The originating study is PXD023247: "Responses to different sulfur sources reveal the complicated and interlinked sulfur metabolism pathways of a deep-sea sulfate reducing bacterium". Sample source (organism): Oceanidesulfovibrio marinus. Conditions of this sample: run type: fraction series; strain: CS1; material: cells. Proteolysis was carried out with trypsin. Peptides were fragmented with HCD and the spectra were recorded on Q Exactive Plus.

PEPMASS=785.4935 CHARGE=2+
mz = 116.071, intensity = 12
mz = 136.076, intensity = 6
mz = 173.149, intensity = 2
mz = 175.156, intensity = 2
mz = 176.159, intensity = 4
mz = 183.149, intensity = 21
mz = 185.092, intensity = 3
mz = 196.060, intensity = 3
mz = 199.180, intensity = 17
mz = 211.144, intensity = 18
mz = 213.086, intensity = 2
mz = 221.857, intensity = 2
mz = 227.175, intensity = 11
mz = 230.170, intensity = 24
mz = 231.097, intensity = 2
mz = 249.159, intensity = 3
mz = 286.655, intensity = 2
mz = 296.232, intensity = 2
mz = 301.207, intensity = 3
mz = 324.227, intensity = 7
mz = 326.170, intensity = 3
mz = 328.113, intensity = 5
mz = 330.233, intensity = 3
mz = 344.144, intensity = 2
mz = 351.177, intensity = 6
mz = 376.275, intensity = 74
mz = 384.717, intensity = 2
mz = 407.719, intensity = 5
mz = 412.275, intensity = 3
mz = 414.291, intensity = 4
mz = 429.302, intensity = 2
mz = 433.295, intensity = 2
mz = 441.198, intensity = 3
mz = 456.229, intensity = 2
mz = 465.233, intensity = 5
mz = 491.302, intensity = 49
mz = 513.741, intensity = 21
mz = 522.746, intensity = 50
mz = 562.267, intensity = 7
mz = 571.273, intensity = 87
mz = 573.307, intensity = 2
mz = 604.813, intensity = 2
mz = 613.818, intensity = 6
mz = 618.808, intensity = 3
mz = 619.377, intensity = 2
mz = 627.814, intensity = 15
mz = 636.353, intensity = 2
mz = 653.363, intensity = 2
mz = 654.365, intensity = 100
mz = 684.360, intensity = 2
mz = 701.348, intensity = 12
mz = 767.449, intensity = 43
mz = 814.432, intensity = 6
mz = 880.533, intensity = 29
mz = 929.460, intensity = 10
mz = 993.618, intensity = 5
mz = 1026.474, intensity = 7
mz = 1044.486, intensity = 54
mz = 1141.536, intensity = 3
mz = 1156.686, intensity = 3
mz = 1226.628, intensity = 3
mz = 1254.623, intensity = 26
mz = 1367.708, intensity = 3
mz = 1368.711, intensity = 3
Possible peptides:
#1 (tmt)-ALPEVIVWGK(tmt) (90%)
Modifications: a TMT 6/10/11-plex tag on the N-terminus and a TMT 6/10/11-plex tag on K10 | Error: +1.8 ppm | Measured neutral mass: 1568.972 Da | Order not shown by the fragments: P3-V7
Annotation:
mz = 116.071, intensity = 12, assignment = ?
mz = 136.076, intensity = 6, assignment = ?
mz = 173.149, intensity = 2, assignment = ?
mz = 175.156, intensity = 2, assignment = ?
mz = 176.159, intensity = 4, assignment = ?
mz = 183.149, intensity = 21, assignment = ?
mz = 185.092, intensity = 3, assignment = ?
mz = 196.060, intensity = 3, assignment = ?
mz = 199.180, intensity = 17, assignment = ?
mz = 211.144, intensity = 18, assignment = ?
mz = 213.086, intensity = 2, assignment = ?
mz = 221.857, intensity = 2, assignment = ?
mz = 227.175, intensity = 11, assignment = ?
mz = 230.170, intensity = 24, assignment = cleaved tag
mz = 231.097, intensity = 2, assignment = ?
mz = 249.159, intensity = 3, assignment = ?
mz = 286.655, intensity = 2, assignment = ?
mz = 296.232, intensity = 2, assignment = ?
mz = 301.207, intensity = 3, assignment = b1
mz = 324.227, intensity = 7, assignment = ?
mz = 326.170, intensity = 3, assignment = ?
mz = 328.113, intensity = 5, assignment = ?
mz = 330.233, intensity = 3, assignment = ?
mz = 344.144, intensity = 2, assignment = ?
mz = 351.177, intensity = 6, assignment = ?
mz = 376.275, intensity = 74, assignment = y1
mz = 384.717, intensity = 2, assignment = ?
mz = 407.719, intensity = 5, assignment = ?
mz = 412.275, intensity = 3, assignment = ?
mz = 414.291, intensity = 4, assignment = b2
mz = 429.302, intensity = 2, assignment = ?
mz = 433.295, intensity = 2, assignment = y2
mz = 441.198, intensity = 3, assignment = ?
mz = 456.229, intensity = 2, assignment = ?
mz = 465.233, intensity = 5, assignment = ?
mz = 491.302, intensity = 49, assignment = ?
mz = 513.741, intensity = 21, assignment = ?
mz = 522.746, intensity = 50, assignment = ?
mz = 562.267, intensity = 7, assignment = ?
mz = 571.273, intensity = 87, assignment = ?
mz = 573.307, intensity = 2, assignment = ?
mz = 604.813, intensity = 2, assignment = ?
mz = 613.818, intensity = 6, assignment = ?
mz = 618.808, intensity = 3, assignment = ?
mz = 619.377, intensity = 2, assignment = y3
mz = 627.814, intensity = 15, assignment = ?
mz = 636.353, intensity = 2, assignment = ?
mz = 653.363, intensity = 2, assignment = ?
mz = 654.365, intensity = 100, assignment = ?
mz = 684.360, intensity = 2, assignment = ?
mz = 701.348, intensity = 12, assignment = ?
mz = 767.449, intensity = 43, assignment = ?
mz = 814.432, intensity = 6, assignment = ?
mz = 880.533, intensity = 29, assignment = ?
mz = 929.460, intensity = 10, assignment = ?
mz = 993.618, intensity = 5, assignment = ?
mz = 1026.474, intensity = 7, assignment = ?
mz = 1044.486, intensity = 54, assignment = ?
mz = 1141.536, intensity = 3, assignment = ?
mz = 1156.686, intensity = 3, assignment = y8
mz = 1226.628, intensity = 3, assignment = ?
mz = 1254.623, intensity = 26, assignment = ?
mz = 1367.708, intensity = 3, assignment = ?
mz = 1368.711, intensity = 3, assignment = ?